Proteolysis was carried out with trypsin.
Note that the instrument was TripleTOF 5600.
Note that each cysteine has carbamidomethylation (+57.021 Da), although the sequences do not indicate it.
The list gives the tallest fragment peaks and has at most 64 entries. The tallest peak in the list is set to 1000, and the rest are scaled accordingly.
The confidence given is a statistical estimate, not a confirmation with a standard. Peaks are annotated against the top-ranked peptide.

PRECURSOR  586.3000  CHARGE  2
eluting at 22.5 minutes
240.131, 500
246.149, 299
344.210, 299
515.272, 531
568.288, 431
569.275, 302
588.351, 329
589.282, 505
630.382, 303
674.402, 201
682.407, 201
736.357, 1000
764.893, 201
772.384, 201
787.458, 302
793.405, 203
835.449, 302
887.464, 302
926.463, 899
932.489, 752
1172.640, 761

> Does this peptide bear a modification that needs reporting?
Yes (cyclisation to pyroglutamate on the N-terminus).

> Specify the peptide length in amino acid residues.
Residues: 10.

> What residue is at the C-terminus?
It is arginine (R).

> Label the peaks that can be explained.
246.15: y2 +AR
589.28: y5 +VED
736.36: y6 +F
835.45: y7 +V
932.49: y8 +P
240.13: b2 +(-17.03)-QK
682.41: b6
926.46: b8 +ED
793.41: b7-H2O

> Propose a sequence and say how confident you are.
(-17.03)-QKPVFVEDAR
Confidence: 90%